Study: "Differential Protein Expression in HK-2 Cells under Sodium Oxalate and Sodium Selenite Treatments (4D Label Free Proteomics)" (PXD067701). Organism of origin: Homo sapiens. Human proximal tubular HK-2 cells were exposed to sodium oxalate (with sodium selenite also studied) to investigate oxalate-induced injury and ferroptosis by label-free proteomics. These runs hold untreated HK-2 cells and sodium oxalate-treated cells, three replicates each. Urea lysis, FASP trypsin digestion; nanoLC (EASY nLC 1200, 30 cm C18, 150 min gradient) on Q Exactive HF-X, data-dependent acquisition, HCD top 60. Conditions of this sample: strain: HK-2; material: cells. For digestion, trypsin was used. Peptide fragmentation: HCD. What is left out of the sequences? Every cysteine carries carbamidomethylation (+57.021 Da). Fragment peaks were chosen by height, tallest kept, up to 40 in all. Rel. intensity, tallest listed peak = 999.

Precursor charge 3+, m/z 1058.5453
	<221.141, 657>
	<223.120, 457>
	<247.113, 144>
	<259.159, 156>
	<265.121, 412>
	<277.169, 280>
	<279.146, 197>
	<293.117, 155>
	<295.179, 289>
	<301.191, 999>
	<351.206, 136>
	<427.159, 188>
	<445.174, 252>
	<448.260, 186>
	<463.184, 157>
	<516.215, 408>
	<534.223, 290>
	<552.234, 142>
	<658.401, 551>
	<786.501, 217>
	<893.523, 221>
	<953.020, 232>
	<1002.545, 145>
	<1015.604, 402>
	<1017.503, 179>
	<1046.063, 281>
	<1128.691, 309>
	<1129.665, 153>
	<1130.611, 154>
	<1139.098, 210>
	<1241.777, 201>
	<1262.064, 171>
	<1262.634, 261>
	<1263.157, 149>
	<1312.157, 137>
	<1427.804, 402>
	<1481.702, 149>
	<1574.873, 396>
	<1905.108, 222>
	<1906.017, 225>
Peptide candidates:
  EYSTAVDMWSVGCIFGELLTQKPLFPGK [99%]
PTMs: only the fixed ones; Formula: C146H221N33O42S2; Mass error: +16.6 ppm; Backbone bonds with an ion: 13 of 27; From protein: Cyclin-dependent kinase 11B (CDK11B, P21127); Position in protein: 614-641; Observed mass: 3172.614 Da
Fragment matches:
ion	m/z
a2	265.121
b2	293.117
y3	301.191
y4	448.260
b4-H2O	463.184
b5-H2O	534.223
b5	552.234
y6	658.401
y7	786.501
y17^2+	953.020
y18^2+	1002.545
y9	1015.604
y19^2+	1046.063
y10	1128.691
y20-NH3^2+	1130.611
y20^2+	1139.098
y11	1241.777